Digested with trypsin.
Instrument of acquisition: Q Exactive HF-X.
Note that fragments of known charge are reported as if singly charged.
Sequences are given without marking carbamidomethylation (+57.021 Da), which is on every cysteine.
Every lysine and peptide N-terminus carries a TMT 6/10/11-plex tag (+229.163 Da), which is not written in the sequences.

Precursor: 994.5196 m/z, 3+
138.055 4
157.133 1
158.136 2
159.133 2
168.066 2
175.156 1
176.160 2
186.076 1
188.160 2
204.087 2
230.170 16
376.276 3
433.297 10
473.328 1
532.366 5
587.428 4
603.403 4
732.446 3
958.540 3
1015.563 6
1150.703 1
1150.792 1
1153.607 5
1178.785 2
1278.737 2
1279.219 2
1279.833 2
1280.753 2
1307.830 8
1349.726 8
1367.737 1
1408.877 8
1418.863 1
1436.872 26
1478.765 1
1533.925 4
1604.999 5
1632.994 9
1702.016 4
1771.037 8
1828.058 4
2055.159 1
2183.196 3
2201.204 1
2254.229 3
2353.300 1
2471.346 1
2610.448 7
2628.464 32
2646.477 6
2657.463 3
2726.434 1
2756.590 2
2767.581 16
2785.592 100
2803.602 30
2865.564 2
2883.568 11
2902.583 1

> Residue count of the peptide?
A total of 18 residues.

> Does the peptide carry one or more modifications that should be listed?
Yes, this peptide has phosphorylation on S9 and phosphorylation on S10.

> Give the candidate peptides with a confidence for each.
KFSKEEPVS[+79.9663]S[+79.9663]GPEEAVGK (prob. 99%)

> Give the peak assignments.
376.276 (y1), 433.297 (y2), 532.366 (y3), 603.403 (y4), 732.446 (y5), 958.540 (y7), 1015.563 (y8), 587.428 (b1), 1178.785 (b4), 1307.830 (b5), 1436.872 (b6), 1533.925 (b7), 1632.994 (b8), 1418.863 (b6-H2O), 1702.016 (b9-H3PO4), 1150.792 (a4), 1279.833 (a5), 1408.877 (a6), 1604.999 (a8), 230.170 (tag ion)